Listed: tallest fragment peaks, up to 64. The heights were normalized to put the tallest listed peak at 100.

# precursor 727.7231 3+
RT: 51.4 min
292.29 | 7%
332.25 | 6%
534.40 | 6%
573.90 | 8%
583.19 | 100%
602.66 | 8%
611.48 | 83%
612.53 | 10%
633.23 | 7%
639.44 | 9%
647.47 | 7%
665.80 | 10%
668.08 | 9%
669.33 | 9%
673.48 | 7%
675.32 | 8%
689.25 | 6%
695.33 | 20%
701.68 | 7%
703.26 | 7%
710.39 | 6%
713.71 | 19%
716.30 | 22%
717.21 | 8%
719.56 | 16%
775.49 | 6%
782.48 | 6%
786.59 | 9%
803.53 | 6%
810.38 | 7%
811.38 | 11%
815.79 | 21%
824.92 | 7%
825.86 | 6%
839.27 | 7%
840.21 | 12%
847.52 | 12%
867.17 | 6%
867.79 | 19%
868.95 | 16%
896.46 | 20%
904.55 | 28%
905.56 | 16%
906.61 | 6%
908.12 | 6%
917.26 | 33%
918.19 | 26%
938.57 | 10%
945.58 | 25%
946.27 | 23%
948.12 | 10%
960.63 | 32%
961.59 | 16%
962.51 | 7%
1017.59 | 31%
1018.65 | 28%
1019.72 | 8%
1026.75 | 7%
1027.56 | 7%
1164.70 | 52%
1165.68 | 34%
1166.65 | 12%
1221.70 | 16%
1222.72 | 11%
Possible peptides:
- YKVLNASAIPEGQYIDSK(+57.02)K, probability 75%
- YKVLNASAIPEGQYID(+57.02)SKK, probability 10%
- none of these, probability 15%
These differ only in where the modification sits.
Fragment ions (first sequence): b_2 292.29, y_2 332.25, y_4 534.40, y_10(2+) 611.48, y_5 647.47, y_11(2+) 668.08, b_6 689.25, y_12(2+) 703.26, y_14(2+) 782.48, y_6 810.38, b_8 847.52, y_16(2+) 896.46, y_7 938.57, y_17(2+) 945.58, b_9 960.63, b_9 13C 961.59, y_10 1221.70, y_10 13C 1222.72

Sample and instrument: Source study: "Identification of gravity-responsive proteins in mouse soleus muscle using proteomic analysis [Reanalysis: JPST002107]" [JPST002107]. Source organism: Mus musculus. Protease: trypsin. Instrument: LTQ Orbitrap Elite, CID. Low-resolution MS/MS; allow 0.5 m/z on fragment masses.